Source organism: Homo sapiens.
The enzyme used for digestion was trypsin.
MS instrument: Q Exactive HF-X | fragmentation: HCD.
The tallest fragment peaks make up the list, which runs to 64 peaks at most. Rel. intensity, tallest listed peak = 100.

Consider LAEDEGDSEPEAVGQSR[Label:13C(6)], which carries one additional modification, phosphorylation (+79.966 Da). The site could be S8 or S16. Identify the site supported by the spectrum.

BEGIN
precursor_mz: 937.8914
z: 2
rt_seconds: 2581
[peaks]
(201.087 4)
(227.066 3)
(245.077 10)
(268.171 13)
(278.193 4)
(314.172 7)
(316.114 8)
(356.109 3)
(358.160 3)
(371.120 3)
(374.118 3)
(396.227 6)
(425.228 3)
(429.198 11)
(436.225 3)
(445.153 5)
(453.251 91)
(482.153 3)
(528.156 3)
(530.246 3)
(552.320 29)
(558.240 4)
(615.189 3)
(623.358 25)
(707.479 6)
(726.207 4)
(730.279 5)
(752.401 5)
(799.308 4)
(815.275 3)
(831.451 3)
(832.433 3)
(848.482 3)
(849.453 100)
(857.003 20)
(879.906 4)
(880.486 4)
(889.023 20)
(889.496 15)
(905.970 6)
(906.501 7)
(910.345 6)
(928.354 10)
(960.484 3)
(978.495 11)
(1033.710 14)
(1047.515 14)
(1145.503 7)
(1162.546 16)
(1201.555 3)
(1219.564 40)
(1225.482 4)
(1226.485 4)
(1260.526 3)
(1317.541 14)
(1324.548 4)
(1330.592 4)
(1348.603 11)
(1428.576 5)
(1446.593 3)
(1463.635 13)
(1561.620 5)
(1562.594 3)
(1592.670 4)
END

The answer is S8, corresponding to LAEDEGDS[Phospho]EPEAVGQSR[Label:13C(6)]. y4 at 453.251, y5 at 552.320 and y8 at 849.453 can be matched with the modification on S8, but not with it on S16.

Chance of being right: 0.99
Identified fragments: int AE = 201.087, int ED-H2O = 227.066, int ED = 245.077, y2 = 268.171, b3 = 314.172, int AED = 316.114, int EDE-H2O = 356.109, int EDE = 374.118, y3 = 396.227, y8^2+ = 425.228, b4 = 429.198, y4-NH3 = 436.225, int AEDE = 445.153, y4 = 453.251, a5 = 530.246, y5 = 552.320, b5 = 558.240, y6 = 623.358, y7 = 752.401, b8-H3PO4 = 799.308, y8-H2O = 831.451, y8-NH3 = 832.433, y8 = 849.453, b9-H3PO4 = 928.354, y9-H2O = 960.484, y9 = 978.495, y10-H3PO4 = 1047.515, y10 = 1145.503, y11-H3PO4 = 1162.546, y12-H3PO4 = 1219.564, b12-H3PO4 = 1225.482, b12-H3PO4 iso1 = 1226.485, y11 = 1260.526, y12 = 1317.541, b13-H3PO4 = 1324.548, y13-H3PO4 = 1348.603, y13-H2O = 1428.576, y13 = 1446.593, y14-H3PO4 = 1463.635, y14 = 1561.620, y15-H3PO4 = 1592.670